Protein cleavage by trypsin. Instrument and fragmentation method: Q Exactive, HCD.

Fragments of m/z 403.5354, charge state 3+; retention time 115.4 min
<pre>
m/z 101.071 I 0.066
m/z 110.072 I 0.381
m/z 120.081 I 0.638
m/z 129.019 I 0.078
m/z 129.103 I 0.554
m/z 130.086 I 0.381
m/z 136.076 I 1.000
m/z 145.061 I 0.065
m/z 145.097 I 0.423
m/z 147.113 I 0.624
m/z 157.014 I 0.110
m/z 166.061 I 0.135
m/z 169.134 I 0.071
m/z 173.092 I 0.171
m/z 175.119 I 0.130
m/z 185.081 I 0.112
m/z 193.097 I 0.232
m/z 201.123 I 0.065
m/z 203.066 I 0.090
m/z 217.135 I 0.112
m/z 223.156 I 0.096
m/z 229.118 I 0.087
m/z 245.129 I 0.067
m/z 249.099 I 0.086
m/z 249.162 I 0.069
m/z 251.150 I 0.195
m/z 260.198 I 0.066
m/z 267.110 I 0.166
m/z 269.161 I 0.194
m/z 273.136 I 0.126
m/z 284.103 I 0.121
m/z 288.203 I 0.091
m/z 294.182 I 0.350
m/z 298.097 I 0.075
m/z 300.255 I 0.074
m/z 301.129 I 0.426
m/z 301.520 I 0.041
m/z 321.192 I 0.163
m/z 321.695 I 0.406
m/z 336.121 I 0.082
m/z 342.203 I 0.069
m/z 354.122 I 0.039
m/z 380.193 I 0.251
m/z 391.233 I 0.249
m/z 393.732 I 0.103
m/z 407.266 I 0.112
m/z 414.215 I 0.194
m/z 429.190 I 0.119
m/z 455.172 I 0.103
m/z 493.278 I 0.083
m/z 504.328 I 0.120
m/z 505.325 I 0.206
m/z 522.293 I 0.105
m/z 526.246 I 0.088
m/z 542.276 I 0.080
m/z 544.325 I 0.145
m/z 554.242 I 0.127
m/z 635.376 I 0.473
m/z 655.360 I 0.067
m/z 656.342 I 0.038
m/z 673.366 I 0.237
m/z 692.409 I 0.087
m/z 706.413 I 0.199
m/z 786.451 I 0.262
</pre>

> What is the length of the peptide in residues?
10 residues in total.

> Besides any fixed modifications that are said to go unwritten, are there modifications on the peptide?
No, none.

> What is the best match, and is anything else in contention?
SDGYLEHIFK [near certain]

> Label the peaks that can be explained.
y1 147.11
y2 294.18
y3 407.27
y4 544.33
y5 673.37
y6 786.45
y6^2+ 393.73
b2 203.07
y1-H2O 129.10
y1-NH3 130.09
y5-H2O 655.36
y5-NH3 656.34
int. DGY 336.12
int. LEH 380.19
int. LEHI 493.28
immonium H 110.07
immonium F 120.08
immonium Y 136.08

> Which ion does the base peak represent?
The peak at m/z 136.076 belongs to immonium Y, i.e. the immonium ion of tyrosine.